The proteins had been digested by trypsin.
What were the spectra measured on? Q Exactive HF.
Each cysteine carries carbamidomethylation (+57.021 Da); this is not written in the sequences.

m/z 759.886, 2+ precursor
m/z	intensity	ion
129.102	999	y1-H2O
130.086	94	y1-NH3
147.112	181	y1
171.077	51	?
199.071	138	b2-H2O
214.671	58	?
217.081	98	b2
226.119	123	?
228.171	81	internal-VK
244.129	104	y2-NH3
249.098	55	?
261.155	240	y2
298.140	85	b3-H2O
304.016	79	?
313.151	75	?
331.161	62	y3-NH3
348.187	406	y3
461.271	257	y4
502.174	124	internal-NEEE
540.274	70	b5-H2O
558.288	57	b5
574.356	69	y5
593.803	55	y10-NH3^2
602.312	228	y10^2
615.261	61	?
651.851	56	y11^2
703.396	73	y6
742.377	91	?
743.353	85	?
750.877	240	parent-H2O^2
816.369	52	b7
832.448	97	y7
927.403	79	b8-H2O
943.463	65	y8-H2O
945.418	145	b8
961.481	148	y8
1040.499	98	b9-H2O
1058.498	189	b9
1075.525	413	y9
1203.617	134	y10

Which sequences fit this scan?
ESVKNEEEILSNK
ID confidence: confident

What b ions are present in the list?
b2, b5, b7, b8 and b9.